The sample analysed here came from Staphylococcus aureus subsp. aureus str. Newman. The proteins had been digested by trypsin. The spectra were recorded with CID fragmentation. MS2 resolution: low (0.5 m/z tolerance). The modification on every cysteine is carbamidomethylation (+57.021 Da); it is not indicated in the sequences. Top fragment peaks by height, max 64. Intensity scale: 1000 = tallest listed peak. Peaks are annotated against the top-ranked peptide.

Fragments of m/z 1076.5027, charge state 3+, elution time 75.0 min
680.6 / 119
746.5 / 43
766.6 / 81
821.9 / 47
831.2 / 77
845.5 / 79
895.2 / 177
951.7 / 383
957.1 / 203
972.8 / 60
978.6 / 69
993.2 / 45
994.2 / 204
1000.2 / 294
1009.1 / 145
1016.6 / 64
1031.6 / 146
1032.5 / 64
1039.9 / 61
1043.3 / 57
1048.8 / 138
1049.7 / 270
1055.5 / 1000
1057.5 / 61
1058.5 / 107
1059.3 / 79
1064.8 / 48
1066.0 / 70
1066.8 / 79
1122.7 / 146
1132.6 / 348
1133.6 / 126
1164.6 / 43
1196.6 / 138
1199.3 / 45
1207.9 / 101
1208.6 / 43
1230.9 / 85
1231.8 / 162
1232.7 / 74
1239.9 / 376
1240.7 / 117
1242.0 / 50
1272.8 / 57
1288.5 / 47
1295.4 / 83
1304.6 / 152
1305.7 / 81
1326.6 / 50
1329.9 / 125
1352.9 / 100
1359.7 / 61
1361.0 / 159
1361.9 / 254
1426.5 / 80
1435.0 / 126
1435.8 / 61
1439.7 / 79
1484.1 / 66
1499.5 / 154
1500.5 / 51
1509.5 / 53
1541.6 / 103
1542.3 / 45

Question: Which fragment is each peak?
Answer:
- y6, 746.5
- y7, 845.5
- y9, 1031.6
- y10, 1132.6
- y11, 1231.8
- y12, 1359.7
- y12++, 680.6
- y14++, 766.6
- y15++, 831.2
- y16++, 895.2
- y17++, 951.7
- y18++, 1009.1
- y19++, 1066.0
- y20++, 1122.7
- y22++, 1239.9
- y23++, 1304.6
- y25++, 1435.0
- y25+++, 957.1
- y26++, 1499.5
- b11, 1326.6
- b12, 1439.7
- b18++, 1048.8
- b27++, 1541.6
- y22-H2O++, 1230.9
- y23-H2O++, 1295.4
- y26+++ or y18-H2O++, 1000.2
- y9 M+1, 1032.5
- y10 M+1, 1133.6
- y11 M+1, 1232.7

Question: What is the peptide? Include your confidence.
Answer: TEEFNESM[Oxidation]INDIKEGDKVTGEVQQVEDK
How sure: firm, 99%

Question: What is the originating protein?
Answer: Small ribosomal subunit protein bS1 (rpsA, Q99U14), residues 2 to 29.